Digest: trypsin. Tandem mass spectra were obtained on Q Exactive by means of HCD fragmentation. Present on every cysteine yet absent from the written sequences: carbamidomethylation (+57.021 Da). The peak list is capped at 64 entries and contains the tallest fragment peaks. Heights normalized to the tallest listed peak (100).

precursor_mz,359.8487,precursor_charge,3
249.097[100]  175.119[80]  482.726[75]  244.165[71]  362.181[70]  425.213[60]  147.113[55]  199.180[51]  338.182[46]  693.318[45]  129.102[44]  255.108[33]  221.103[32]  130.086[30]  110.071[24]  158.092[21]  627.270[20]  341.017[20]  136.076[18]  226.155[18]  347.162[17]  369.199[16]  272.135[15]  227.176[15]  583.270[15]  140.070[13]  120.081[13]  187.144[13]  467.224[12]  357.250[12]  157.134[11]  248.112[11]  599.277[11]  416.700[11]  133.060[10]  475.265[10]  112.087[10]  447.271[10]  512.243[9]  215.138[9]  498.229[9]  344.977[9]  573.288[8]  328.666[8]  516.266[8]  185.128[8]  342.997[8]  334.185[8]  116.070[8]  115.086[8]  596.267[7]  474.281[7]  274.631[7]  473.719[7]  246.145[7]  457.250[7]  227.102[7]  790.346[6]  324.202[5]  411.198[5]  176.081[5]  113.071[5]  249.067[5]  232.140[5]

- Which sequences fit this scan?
  IDRPEEYR
ID confidence: 99%

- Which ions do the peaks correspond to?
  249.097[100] [none]  175.119[80] [y1]  482.726[75] [y7++]  244.165[71] [none]  362.181[70] [none]  425.213[60] [y6++]  147.113[55] [none]  199.180[51] [none]  338.182[46] [y2]  693.318[45] [y5]  129.102[44] [none]  255.108[33] [none]  221.103[32] [none]  130.086[30] [none]  110.071[24] [none]  158.092[21] [y1-NH3]  627.270[20] [none]  341.017[20] [none]  136.076[18] [immonium Y]  226.155[18] [none]  347.162[17] [y5++]  369.199[16] [none]  272.135[15] [none]  227.176[15] [none]  583.270[15] [none]  140.070[13] [none]  120.081[13] [none]  187.144[13] [none]  467.224[12] [y3]  357.250[12] [none]  157.134[11] [none]  248.112[11] [none]  599.277[11] [none]  416.700[11] [y6-NH3++]  133.060[10] [none]  475.265[10] [none]  112.087[10] [immonium R-NH3]  447.271[10] [none]  512.243[9] [internal RPEE]  215.138[9] [none]  498.229[9] [internal DRPE]  344.977[9] [none]  573.288[8] [none]  328.666[8] [none]  516.266[8] [none]  185.128[8] [none]  342.997[8] [none]  334.185[8] [none]  116.070[8] [none]  115.086[8] [none]  596.267[7] [y4]  474.281[7] [none]  274.631[7] [none]  473.719[7] [y7-H2O++]  246.145[7] [none]  457.250[7] [none]  227.102[7] [none]  790.346[6] [none]  324.202[5] [none]  411.198[5] [none]  176.081[5] [none]  113.071[5] [none]  249.067[5] [none]  232.140[5] [none]